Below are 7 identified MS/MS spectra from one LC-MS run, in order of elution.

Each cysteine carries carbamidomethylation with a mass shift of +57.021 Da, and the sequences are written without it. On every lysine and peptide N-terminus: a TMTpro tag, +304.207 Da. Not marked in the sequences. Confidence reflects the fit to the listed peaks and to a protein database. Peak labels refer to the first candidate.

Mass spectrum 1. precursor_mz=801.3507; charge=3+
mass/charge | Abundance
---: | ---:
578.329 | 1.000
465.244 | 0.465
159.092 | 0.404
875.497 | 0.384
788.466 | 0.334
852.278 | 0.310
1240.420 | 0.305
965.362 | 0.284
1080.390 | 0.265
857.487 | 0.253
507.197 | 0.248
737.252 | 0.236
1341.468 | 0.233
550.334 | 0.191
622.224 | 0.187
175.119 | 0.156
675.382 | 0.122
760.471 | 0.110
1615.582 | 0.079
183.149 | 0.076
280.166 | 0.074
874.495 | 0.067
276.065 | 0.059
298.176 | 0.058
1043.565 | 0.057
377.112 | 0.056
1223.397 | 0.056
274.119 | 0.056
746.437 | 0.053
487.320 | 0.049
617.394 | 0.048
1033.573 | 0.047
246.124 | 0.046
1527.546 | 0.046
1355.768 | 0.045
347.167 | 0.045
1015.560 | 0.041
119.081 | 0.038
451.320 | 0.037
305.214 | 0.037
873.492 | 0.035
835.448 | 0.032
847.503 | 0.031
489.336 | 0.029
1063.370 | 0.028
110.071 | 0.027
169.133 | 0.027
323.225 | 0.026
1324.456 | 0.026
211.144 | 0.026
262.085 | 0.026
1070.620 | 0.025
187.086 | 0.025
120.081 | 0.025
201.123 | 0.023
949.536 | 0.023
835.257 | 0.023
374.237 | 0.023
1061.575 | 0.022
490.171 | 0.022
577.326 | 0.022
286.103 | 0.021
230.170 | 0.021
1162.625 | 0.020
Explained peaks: {"175.119": "y1", "347.167": "y3", "507.197": "y4", "622.224": "y5", "737.252": "y6", "852.278": "y7", "965.362": "y8", "1080.390": "y9", "1240.420": "y10", "1341.468": "y11", "1527.546": "y12", "465.244": "b1", "578.329": "b2", "675.382": "b3", "788.466": "b4", "875.497": "b5", "1061.575": "b6", "1162.625": "b7", "490.171": "y4-NH3", "835.257": "y7-NH3", "1063.370": "y9-NH3", "1223.397": "y10-NH3", "857.487": "b5-H2O", "1043.565": "b6-H2O", "550.334": "a2", "760.471": "a4", "847.503": "a5", "183.149": "internal IP-CO", "201.123": "internal IS", "211.144": "internal IP", "246.124": "internal SW-CO", "262.085": "internal TC", "274.119": "internal SW", "276.065": "internal CD", "280.166": "internal PIS-H2O", "298.176": "internal PIS", "377.112": "internal TCD", "159.092": "W immonium", "305.214": "intact tag"}
Candidates, best first: {"CIPISWTCDLDDDCGDR": "near certain, 99%"}
Mods: only the fixed ones
Molecular formula: C92[13C]7H153N25[15N]2O36S3
Mass error: -0.3 ppm
Cleavages seen: 15 of 16
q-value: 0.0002

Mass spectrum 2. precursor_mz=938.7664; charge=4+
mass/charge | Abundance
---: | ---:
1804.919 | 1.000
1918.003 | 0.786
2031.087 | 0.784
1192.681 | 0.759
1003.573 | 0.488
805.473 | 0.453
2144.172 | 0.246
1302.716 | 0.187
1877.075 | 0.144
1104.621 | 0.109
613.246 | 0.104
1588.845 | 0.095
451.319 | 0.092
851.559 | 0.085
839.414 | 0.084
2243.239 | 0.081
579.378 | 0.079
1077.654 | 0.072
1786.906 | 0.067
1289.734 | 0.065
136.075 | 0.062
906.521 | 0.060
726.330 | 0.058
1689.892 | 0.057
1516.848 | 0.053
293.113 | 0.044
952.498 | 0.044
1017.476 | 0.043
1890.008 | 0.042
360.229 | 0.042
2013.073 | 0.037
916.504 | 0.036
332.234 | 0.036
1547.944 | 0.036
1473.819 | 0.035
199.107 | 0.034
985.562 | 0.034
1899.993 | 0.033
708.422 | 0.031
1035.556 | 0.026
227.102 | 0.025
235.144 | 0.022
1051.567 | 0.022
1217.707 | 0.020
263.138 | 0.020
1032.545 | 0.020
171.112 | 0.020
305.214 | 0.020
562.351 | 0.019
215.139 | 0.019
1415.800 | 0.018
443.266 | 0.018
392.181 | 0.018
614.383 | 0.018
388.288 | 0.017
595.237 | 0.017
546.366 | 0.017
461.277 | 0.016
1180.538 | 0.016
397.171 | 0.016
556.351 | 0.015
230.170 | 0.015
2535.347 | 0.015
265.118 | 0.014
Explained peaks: {"451.319": "y1", "579.378": "y2", "708.422": "y3", "805.473": "y4", "906.521": "y5", "1003.573": "y6", "1104.621": "y7", "1217.707": "y8", "851.559": "b2", "1077.654": "b4", "1192.681": "b5", "1289.734": "b6", "1473.819": "b8", "1588.845": "b9", "1689.892": "b10", "1804.919": "b11", "1918.003": "b12", "2031.087": "b13", "2144.172": "b14", "2243.239": "b15", "2535.347": "b17", "562.351": "y2-NH3", "985.562": "y6-H2O", "1786.906": "b11-H2O", "1899.993": "b12-H2O", "2013.073": "b13-H2O", "1890.008": "a12", "171.112": "internal TP-CO", "199.107": "internal TP", "215.139": "internal LT", "227.102": "internal PE", "235.144": "internal VY-CO", "263.138": "internal VY", "265.118": "internal YE-CO", "293.113": "internal YE", "392.181": "internal VYE", "397.171": "internal DPPS", "613.246": "internal PPSDTD", "136.075": "Y immonium", "305.214": "intact tag"}
Candidates, best first: {"NKPEDPPSDTDILIVYELTPTPEQK": "near certain, 99%"}
Mods: only the fixed ones
Molecular formula: C150[13C]21H274N32[15N]6O54
Mass error: -0.6 ppm
Cleavages seen: 20 of 24
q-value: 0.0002

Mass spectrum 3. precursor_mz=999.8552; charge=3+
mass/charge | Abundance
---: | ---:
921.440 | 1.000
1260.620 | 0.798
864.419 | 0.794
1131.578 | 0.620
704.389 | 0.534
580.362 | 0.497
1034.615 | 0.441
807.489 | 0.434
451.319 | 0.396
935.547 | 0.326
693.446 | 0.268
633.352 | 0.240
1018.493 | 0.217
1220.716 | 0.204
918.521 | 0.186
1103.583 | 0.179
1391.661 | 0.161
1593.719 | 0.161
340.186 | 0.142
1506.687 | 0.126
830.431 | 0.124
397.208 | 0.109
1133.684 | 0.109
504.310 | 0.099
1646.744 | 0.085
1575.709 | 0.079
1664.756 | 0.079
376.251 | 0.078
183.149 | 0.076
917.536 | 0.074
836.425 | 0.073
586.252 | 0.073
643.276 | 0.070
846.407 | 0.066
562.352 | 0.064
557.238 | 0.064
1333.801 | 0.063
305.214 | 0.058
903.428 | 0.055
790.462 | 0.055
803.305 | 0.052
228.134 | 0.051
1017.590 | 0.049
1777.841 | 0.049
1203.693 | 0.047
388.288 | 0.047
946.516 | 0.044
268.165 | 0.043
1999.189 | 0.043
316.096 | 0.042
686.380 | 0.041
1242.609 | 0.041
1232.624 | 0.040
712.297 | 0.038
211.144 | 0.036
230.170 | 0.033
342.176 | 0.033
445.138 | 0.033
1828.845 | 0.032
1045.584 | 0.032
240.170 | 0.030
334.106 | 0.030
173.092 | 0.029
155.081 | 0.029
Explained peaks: {"451.319": "y1", "580.362": "y2", "693.446": "y3", "807.489": "y4", "935.547": "y5", "1034.615": "y6", "1133.684": "y7", "1220.716": "y8", "1333.801": "y9", "376.251": "b1", "504.310": "b2", "633.352": "b3", "704.389": "b4", "864.419": "b5", "921.440": "b6", "1018.493": "b7", "1131.578": "b8", "1260.620": "b9", "1391.661": "b10", "1506.687": "b11", "1593.719": "b12", "1664.756": "b13", "1777.841": "b14", "562.352": "y2-H2O", "790.462": "y4-NH3", "917.536": "y5-H2O", "918.521": "y5-NH3", "1017.590": "y6-NH3", "1203.693": "y8-NH3", "686.380": "b4-H2O", "846.407": "b5-H2O", "903.428": "b6-H2O", "1242.609": "b9-H2O", "1575.709": "b12-H2O", "1646.744": "b13-H2O", "836.425": "a5", "1103.583": "a8", "1232.624": "a9", "155.081": "internal GP", "183.149": "internal PL-CO", "211.144": "internal PL", "228.134": "internal VQ", "268.165": "internal GPL", "316.096": "internal MDS-H2O", "334.106": "internal MDS", "340.186": "internal PLE", "342.176": "internal VQN", "397.208": "internal GPLE", "586.252": "internal PLEMD", "305.214": "intact tag"}
Candidates, best first: {"AQEACGPLEMDSALSVVQNLEK": "near certain, 99%"}
Mods: only the fixed ones
Molecular formula: C115[13C]14H215N29[15N]4O43S2
Mass error: -0.2 ppm
Cleavages seen: 21 of 21
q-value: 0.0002

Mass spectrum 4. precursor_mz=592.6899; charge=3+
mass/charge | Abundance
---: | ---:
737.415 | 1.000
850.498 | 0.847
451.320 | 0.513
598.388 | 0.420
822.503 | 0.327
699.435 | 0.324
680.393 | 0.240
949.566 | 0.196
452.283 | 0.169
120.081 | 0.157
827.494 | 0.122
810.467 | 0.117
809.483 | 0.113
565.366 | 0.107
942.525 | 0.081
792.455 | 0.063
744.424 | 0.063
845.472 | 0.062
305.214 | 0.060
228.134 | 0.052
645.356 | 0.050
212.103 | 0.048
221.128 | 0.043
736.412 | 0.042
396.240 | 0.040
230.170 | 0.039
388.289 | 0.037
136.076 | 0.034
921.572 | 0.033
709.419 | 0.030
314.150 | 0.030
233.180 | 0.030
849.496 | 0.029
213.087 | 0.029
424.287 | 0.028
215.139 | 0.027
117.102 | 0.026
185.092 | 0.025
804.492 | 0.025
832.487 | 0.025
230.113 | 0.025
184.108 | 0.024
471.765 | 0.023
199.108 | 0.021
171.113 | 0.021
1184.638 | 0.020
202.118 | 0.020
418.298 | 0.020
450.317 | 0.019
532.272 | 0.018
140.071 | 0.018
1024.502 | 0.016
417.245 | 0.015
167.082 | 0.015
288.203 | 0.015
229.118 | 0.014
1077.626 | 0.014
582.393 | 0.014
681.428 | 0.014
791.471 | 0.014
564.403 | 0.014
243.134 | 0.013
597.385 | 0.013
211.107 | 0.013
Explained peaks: {"451.320": "y1", "598.388": "y2", "699.435": "y3", "827.494": "y4", "452.283": "b1", "565.366": "b2", "680.393": "b3", "737.415": "b4", "850.498": "b5", "949.566": "b6", "1077.626": "b7", "681.428": "y3-H2O", "809.483": "y4-H2O", "810.467": "y4-NH3", "832.487": "b5-H2O", "424.287": "a1", "709.419": "a4", "822.503": "a5", "921.572": "a6", "171.113": "internal GL", "202.118": "internal QT-CO", "212.103": "internal QT-H2O", "228.134": "internal VQ", "229.118": "internal LD", "230.113": "internal QT", "120.081": "F immonium", "305.214": "intact tag"}
Candidates, best first: {"FLDGLVQTFK": "near certain, 99%"}
Mods: only the fixed ones
Molecular formula: C72[13C]14H136N14[15N]4O21
Mass error: +0.0 ppm
Cleavages seen: 9 of 9
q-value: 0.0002

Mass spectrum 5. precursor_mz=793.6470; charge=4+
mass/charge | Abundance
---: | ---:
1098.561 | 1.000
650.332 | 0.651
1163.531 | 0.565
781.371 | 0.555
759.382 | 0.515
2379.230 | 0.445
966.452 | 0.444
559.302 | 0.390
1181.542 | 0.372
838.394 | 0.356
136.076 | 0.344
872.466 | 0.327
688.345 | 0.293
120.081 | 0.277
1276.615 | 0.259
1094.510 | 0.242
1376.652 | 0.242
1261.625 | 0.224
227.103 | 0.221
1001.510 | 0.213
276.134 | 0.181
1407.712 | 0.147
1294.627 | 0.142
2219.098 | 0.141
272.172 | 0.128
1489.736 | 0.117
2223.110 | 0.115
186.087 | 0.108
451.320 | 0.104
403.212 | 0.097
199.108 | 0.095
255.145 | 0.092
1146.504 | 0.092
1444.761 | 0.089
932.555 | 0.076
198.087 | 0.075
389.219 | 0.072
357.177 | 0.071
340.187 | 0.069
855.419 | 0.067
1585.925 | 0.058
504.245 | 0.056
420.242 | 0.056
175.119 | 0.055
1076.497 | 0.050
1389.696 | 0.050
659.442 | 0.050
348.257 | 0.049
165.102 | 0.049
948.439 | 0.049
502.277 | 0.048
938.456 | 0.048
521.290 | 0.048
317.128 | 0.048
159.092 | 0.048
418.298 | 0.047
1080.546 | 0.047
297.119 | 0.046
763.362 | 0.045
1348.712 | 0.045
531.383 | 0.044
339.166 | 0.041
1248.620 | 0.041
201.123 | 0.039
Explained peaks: {"175.119": "y1", "272.172": "y2", "403.212": "y3", "502.277": "y4", "559.302": "y5", "688.345": "y6", "759.382": "y7", "872.466": "y8", "1001.510": "y9", "1098.561": "y10", "1261.625": "y11", "1376.652": "y12", "1489.736": "y13", "420.242": "b1", "521.290": "b2", "650.332": "b3", "781.371": "b4", "838.394": "b5", "966.452": "b6", "1094.510": "b7", "1181.542": "b8", "1294.627": "b9", "1407.712": "b10", "255.145": "y2-NH3", "1080.546": "y10-H2O", "763.362": "b4-H2O", "948.439": "b6-H2O", "1076.497": "b7-H2O", "1163.531": "b8-H2O", "1276.615": "b9-H2O", "1389.696": "b10-H2O", "938.456": "a6", "186.087": "internal GQ", "199.108": "internal PE-CO", "201.123": "internal SL", "227.103": "internal PE", "276.134": "internal FQ", "317.128": "internal MGQ", "340.187": "internal PEI", "357.177": "internal QID", "389.219": "internal LFQ", "504.245": "internal FQID", "120.081": "F immonium", "136.076": "Y immonium"}
Candidates, best first: {"DTEMGQQSLLFQIDYPEIAEGVMPR": "near certain, 99%"}
Mods: only the fixed ones
Molecular formula: C133[13C]7H220N32[15N]2O45S2
Mass error: +0.0 ppm
Cleavages seen: 23 of 24
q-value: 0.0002

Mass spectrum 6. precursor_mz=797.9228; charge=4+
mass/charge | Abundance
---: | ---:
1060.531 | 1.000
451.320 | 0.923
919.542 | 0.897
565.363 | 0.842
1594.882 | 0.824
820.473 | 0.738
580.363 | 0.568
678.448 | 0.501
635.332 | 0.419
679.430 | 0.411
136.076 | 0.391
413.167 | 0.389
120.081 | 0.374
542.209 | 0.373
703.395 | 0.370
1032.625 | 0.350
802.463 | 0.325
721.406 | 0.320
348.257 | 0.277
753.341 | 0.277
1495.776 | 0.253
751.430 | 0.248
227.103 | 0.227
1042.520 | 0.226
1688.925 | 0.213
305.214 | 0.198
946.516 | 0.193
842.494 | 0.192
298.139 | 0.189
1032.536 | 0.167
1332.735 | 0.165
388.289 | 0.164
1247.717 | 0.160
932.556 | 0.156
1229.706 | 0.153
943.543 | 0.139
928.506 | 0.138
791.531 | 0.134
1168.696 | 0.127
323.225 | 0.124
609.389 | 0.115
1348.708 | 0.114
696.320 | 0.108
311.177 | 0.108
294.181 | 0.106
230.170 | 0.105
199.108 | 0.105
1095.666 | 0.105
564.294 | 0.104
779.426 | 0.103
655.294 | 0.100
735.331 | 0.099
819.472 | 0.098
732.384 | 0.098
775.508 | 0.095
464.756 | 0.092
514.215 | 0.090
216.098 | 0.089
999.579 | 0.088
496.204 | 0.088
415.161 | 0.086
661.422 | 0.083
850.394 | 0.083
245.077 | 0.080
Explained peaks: {"451.320": "y1", "580.363": "y2", "679.430": "y3", "842.494": "y4", "943.543": "y5", "721.406": "b4", "820.473": "b5", "919.542": "b6", "1032.625": "b7", "1247.717": "b9", "661.422": "y3-H2O", "703.395": "b4-H2O", "802.463": "b5-H2O", "1229.706": "b9-H2O", "1688.925": "b13-H2O", "136.076": "Y immonium", "305.214": "intact tag"}
Candidates, best first: {"SELSVVLQSMSQIYSMSATYVEK": "very likely, 90%"}
Mods: only the fixed ones
Molecular formula: C128[13C]14H232N28[15N]4O45S2
Mass error: -0.7 ppm
Cleavages seen: 10 of 22
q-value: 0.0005

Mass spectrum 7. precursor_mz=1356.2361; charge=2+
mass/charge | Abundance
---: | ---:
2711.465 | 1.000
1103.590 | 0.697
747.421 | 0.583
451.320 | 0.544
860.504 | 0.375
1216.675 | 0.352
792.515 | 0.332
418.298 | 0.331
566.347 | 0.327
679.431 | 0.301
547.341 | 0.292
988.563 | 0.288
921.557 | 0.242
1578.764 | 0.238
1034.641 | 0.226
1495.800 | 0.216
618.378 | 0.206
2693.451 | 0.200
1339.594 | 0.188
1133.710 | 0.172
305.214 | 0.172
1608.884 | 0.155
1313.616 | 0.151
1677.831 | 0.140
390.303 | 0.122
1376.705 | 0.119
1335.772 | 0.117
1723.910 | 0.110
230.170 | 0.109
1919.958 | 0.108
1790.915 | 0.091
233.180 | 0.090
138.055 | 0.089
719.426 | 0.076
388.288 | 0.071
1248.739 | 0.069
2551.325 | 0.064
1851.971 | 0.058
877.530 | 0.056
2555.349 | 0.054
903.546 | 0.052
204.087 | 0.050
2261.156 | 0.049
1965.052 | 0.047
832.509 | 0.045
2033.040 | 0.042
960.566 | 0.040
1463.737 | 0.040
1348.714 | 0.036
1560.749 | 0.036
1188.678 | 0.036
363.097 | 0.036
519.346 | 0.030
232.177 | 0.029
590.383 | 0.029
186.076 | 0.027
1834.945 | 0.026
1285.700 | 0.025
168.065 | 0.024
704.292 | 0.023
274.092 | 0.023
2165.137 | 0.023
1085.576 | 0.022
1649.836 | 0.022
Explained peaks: {"451.320": "y1", "566.347": "y2", "679.431": "y3", "792.515": "y4", "921.557": "y5", "1034.641": "y6", "1133.710": "y7", "1248.739": "y8", "1335.772": "y9", "1495.800": "y10", "1608.884": "y11", "1723.910": "y12", "1851.971": "y13", "1965.052": "y14", "2165.137": "y16", "418.298": "b1", "547.341": "b2", "618.378": "b3", "747.421": "b4", "860.504": "b5", "988.563": "b6", "1103.590": "b7", "1216.675": "b8", "1376.705": "b9", "1463.737": "b10", "1578.764": "b11", "1677.831": "b12", "1790.915": "b13", "1919.958": "b14", "2033.040": "b15", "2261.156": "b17", "903.546": "y5-H2O", "1834.945": "y13-NH3", "1085.576": "b7-H2O", "1560.749": "b11-H2O", "390.303": "a1", "519.346": "a2", "590.383": "a3", "719.426": "a4", "832.509": "a5", "960.566": "a6", "1188.678": "a8", "1348.714": "a9", "1649.836": "a12", "2711.465": "precursor", "363.097": "internal CSD", "305.214": "intact tag"}
Candidates, best first: {"IEAELQDICSDVLELLDK": "near certain, 99%"}
Mods: only the fixed ones
Molecular formula: C106[13C]14H201N23[15N]4O40S
Mass error: -0.7 ppm
Cleavages seen: 17 of 17
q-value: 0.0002

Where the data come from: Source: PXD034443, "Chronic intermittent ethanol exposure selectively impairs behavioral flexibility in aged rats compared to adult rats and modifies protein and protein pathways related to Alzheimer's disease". Sample: Rattus norvegicus. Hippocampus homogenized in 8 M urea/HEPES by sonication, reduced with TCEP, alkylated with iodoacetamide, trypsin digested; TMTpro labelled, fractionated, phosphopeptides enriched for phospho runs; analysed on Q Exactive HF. The sample: material: hippocampus; time: aged (70 weeks old at start); tmt mix: ethanol gavage and water gavage rats; fraction: 21. Proteins were subjected to digestion with trypsin. Note that the instrument was Q Exactive HF.